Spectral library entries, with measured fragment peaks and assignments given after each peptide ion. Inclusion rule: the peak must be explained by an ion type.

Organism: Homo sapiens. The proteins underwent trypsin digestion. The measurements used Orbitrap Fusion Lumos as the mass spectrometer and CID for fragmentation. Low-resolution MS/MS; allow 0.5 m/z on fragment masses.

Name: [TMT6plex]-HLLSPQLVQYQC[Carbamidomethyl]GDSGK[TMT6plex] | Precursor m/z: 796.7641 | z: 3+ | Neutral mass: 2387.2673
(427.0,114) (y6++)
(433.3,252) (y2)
(453.5,575) (b6++)
(510.0,885) (b7++)
(520.4,355) (y3)
(559.7,679) (b8++)
(572.6,270) (y8++)
(593.5,208) (b3)
(623.7,860) (b9++)
(635.4,137) (y4)
(636.6,262) (y9++)
(680.5,273) (b4)
(681.5,123) (b4 iso1)
(692.4,633) (y5)
(693.4,212) (y5 iso1)
(705.3,839) (b10++)
(769.3,999) (b11++)
(848.9,145) (b12++)
(852.5,674) (y6)
(853.5,306) (y6 iso1)
(905.6,122) (b6)
(935.3,546) (b14++)
(963.5,140) (y7-NH3)
(979.0,565) (b15++)
(980.5,404) (y7)
(981.4,260) (y7 iso1)
(1018.7,157) (b7)
(1019.7,114) (b7 iso1)
(1117.7,335) (b8)
(1143.6,365) (y8)
(1144.5,291) (y8 iso1)
(1245.7,164) (b9)
(1271.6,290) (y9)
(1272.7,239) (y9 iso1)
(1408.8,102) (b10)
$$$$
Match probability: 99%

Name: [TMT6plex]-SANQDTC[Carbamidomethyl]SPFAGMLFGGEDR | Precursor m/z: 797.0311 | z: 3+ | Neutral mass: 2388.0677
(476.2,305) (y4)
(533.3,999) (y5)
(534.2,276) (y5 iso1)
(649.1,550) (y12++)
(660.5,120) (b10-H2O++)
(669.2,121) (b10++)
(680.3,856) (y6)
(681.3,311) (y6 iso1)
(692.6,182) (y13++)
(733.3,296) (b12++)
(772.6,139) (y14++)
(846.4,355) (b6)
(847.3,123) (b6 iso1)
(880.6,185) (y16++)
(924.4,488) (y8)
(925.4,105) (y8 iso1)
(928.9,119) (b15++)
(957.8,496) (b16++)
(981.5,529) (y9)
(982.5,295) (y9 iso1)
(986.4,113) (b17++)
(1006.5,268) (b7)
(1093.5,371) (b8)
(1094.5,297) (b8 iso1)
(1296.7,125) (y12)
(1297.6,115) (y12 iso1)
$$$$
Match probability: 99%

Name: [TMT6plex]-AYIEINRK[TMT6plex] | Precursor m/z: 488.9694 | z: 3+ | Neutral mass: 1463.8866
(301.3,57) (b1)
(376.3,336) (y1)
(377.3,54) (y1 iso1)
(380.3,999) (y4++)
(444.6,179) (y5++)
(467.7,191) (b6++)
(483.2,482) (parent-H2O+++)
(545.5,168) (b7++)
(577.4,238) (b3)
(578.4,56) (b3 iso1)
(582.9,156) (y7++)
(629.4,183) (y3-NH3)
(706.4,649) (b4)
(707.5,63) (b4 iso1)
(819.5,64) (b5)
$$$$
Match probability: 99%